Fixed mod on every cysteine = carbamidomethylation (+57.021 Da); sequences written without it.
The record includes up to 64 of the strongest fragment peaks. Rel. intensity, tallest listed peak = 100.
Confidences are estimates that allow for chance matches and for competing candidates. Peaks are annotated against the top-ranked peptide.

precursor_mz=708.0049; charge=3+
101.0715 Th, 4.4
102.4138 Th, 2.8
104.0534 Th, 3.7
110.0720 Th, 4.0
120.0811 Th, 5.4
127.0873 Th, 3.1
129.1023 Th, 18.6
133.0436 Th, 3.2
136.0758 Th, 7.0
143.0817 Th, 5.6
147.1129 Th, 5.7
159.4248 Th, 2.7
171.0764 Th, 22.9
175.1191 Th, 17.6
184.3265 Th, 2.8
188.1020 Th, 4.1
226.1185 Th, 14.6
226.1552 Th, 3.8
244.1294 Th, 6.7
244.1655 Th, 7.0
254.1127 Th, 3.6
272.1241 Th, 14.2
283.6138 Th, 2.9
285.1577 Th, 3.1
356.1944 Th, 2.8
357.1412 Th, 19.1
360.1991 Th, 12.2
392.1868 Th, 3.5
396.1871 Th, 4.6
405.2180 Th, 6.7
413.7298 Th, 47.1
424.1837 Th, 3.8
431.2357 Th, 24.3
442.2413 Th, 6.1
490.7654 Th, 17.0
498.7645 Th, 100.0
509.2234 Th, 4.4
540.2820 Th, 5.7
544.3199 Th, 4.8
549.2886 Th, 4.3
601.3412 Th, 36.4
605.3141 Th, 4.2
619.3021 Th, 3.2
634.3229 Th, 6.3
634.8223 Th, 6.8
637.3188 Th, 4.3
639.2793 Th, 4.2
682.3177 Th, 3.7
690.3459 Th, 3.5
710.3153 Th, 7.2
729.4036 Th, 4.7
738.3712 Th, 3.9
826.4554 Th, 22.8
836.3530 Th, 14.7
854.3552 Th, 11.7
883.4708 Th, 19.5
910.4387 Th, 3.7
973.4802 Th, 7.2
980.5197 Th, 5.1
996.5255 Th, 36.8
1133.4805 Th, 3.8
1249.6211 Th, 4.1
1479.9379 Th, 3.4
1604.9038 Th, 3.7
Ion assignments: nothing assigned
Best match: unidentified
Observed mass: 2120.993 Da

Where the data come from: The sample material stems from Homo sapiens. Conditions of this sample: material: tumor tissue; clinical group: papillary craniopharyngioma. Digestion protease: trypsin. Data were collected with HCD fragmentation on Q Exactive Plus.